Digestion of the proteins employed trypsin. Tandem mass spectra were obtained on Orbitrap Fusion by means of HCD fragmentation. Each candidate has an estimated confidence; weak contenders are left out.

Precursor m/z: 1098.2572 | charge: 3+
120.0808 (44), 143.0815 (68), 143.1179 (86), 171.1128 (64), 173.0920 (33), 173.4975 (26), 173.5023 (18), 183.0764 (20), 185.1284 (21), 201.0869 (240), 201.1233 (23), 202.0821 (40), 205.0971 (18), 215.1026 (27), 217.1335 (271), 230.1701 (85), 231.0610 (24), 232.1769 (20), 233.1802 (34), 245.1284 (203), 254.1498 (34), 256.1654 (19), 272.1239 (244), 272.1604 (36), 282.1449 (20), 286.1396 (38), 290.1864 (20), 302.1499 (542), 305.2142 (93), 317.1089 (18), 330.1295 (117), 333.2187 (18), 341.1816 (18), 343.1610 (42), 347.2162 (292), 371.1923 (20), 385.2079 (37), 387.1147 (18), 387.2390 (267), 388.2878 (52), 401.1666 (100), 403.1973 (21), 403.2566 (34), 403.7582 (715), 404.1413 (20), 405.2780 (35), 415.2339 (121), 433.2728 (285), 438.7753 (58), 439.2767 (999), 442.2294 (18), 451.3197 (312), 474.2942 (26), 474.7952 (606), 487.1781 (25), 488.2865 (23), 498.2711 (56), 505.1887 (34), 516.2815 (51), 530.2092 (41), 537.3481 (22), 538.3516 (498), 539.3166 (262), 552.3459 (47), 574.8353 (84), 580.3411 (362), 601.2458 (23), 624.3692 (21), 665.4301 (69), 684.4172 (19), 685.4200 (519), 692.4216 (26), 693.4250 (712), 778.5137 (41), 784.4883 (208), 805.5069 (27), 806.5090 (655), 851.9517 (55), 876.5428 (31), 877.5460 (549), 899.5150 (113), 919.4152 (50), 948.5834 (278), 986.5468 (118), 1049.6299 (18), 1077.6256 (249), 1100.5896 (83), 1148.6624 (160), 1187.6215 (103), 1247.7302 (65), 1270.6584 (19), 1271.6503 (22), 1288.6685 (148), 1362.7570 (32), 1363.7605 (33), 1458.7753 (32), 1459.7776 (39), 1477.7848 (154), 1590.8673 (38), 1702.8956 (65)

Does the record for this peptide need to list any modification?
Yes, it carries a TMTpro tag on the N-terminus and a TMTpro tag on K25.

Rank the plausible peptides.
{"(tmtpro)-QFLLAAEAVDDIPFGITSNSDVFSK(tmtpro)": "high"}

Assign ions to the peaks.
y(1) 451.32, y(2) 538.35, y(3) 685.42, y(4) 784.49, y(5) 899.52, y(6) 986.55, y(7) 1100.59, y(8) 1187.62, y(9) 1288.67, y(11) 1458.78, y(13) 1702.90, y(13)^2 851.95, b(1) 433.27, b(2) 580.34, b(3) 693.43, b(4) 806.51, b(5) 877.55, b(6) 948.58, b(7) 1077.63, b(8) 1148.66, b(9) 1247.73, b(10) 1362.76, b(11) 1477.78, b(12) 1590.87, y(9)-H2O 1270.66, y(9)-NH3 1271.65, b(11)-H2O 1459.78, a(1) 405.28, a(2) 552.35, a(3) 665.43, a(4) 778.51, a(7) 1049.63, int(AA) 143.08, int(AV-CO) 143.12, int(AV) 171.11, int(AE-CO) 173.09, int(AE-H2O) 183.08, int(LA) 185.13, int(AE) 201.09, int(SN) 202.08, int(FG) 205.10, int(VD) 215.10, int(PF-CO) 217.13, int(DD) 231.06, int(PF) 245.13, int(GIT-H2O) 254.15, int(LAA) 256.17, int(AAE) 272.12, int(GIT) 272.16, int(AVD) 286.14, int(PFG) 302.15, int(NSD) 317.11, int(VDD) 330.13, int(AAEA) 343.16, int(AEAV) 371.19, int(LAAE) 385.21, int(AVDD) 401.17, int(SNSD) 404.14, int(IPFG) 415.23, int(PFGIT) 516.28, immonium F 120.08, cleaved tag 305.21, b(10)+i 1363.76

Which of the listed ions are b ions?
b1, b2, b3, b4, b5, b6, b7, b8, b9, b10, b11 and b12.

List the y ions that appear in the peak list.
y1, y2, y3, y4, y5, y6, y7, y8, y9, y11 and y13.

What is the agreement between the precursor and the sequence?
The deviation from the calculated m/z of 1098.2581 is -0.8 ppm.